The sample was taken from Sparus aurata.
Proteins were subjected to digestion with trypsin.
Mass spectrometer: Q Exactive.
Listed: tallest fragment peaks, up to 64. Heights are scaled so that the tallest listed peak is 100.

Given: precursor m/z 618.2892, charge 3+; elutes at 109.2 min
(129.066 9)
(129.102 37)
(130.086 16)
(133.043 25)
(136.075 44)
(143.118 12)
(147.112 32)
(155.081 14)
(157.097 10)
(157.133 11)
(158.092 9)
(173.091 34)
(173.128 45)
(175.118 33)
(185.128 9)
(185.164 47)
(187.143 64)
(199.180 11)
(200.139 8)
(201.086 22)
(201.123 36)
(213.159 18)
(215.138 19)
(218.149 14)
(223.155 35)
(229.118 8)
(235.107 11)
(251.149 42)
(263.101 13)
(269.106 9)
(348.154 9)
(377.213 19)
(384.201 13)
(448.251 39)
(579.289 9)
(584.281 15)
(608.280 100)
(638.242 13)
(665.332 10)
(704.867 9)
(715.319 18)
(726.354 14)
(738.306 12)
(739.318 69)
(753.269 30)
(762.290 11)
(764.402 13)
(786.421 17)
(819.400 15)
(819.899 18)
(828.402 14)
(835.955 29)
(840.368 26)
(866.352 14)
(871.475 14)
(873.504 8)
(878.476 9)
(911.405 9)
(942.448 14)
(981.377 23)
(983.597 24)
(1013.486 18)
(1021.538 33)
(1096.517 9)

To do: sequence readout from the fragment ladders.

Taking the precursor at m/z 618.2892 with its charge of 3+, we get a neutral mass of 1851.846 Da.

y-ion series, C-terminus onward, starting at 19.018 (water plus a proton):
y1 175.118: +156.100 = R
y3 377.213: +202.095 = perhaps A + M, or T + T (order unknown)
y4 448.251: +71.038 = A
y5 608.280: +160.029 = C(+57.02)
y6 739.318: +131.038 = M
y7 840.368: +101.050 = T
y8 911.405: +71.037 = A
The last y ion falls 941.45 short of MH+, which corresponds to an unassigned stretch

b-ion ladder, read starting at the N-terminus, from a single proton (1.007):
b2 201.086: +200.079 = perhaps A + E (order unknown)
b3 348.154: +147.068 = F
b5 584.281: +236.127 = perhaps H + V (order unknown)
b6 715.319: +131.038 = M
b7 828.402: +113.083 = L/I
b8 942.448: +114.046 = N
b9 1013.486: +71.038 = A

These steps get as far as (200.079 Da)F(236.127 Da)MLNATMC(cam)A(202.095 Da)R, leaving the gaps open. Each L may be isoleucine.

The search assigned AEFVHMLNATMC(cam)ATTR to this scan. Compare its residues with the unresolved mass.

AE weighs 200.080, for the gap of 200.079.
VH weighs 236.127, for the gap of 236.127.
TT weighs 202.095, for the gap of 202.095.
The peptide's calculated mass is 1851.843 Da.

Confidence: 99%
Annotated peaks:
imm C(cam) 133.043
y1-NH3 158.092
a2 173.091
y1 175.118
b2 201.086
b3 348.154
y3 377.213
internal FVH 384.201
y4 448.251
b5 584.281
y5 608.280
b6 715.319
y6 739.318
b7 828.402
y7 840.368
y8 911.405
b8 942.448
b9 1013.486
b10-H2O 1096.517